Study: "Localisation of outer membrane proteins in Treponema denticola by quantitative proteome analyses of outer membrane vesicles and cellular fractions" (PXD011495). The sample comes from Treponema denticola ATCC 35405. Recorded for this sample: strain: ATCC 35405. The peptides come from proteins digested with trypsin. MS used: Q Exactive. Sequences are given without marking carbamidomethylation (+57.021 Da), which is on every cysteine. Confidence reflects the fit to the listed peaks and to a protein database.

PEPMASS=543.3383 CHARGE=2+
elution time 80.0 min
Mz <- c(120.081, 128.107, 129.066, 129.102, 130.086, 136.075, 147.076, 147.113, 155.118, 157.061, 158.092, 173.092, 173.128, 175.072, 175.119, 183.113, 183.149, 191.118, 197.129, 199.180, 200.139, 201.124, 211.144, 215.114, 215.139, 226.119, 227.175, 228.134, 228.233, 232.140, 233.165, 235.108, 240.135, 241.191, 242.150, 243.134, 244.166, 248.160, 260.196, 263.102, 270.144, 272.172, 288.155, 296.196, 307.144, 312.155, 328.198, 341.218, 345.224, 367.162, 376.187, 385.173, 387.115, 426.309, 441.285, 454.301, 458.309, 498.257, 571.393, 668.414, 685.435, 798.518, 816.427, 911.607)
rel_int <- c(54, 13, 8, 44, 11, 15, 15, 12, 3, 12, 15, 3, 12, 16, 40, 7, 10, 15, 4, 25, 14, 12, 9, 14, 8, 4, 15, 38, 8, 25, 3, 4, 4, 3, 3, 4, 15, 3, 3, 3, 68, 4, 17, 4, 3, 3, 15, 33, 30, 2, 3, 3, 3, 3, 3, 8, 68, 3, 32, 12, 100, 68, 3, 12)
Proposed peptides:
1. SSLLNILLGR (very high)
Formula: C48H88N14O14
Calculated mass: 1084.6604 Da
Protein: ABC transporter, ATP-binding/permease protein, putative (TDE_2440, Q73JP2)
Species: Treponema denticola
Observed mass: 1084.662 Da
Interpreted peaks: y1 at 175.119 | y2 at 232.140 | y3 at 345.224 | y4 at 458.309 | y5 at 571.393 | y6 at 685.435 | y7 at 798.518 | y8 at 911.607 | b2 at 175.072 | b3 at 288.155 | y1-NH3 at 158.092 | y2-NH3 at 215.114 | y3-NH3 at 328.198 | y4-NH3 at 441.285 | y6-NH3 at 668.414 | b2-H2O at 157.061 | b3-H2O at 270.144 | b5-NH3 at 498.257 | a2 at 147.076 | internal-SL-CO at 173.128 | internal-SL-H2O at 183.113 | internal-LL-CO at 199.180 | internal-LN-CO at 200.139 | internal-SL at 201.124 | internal-LL at 227.175 | internal-LN at 228.134 | internal-LLN at 341.218 | internal-LLNI at 454.301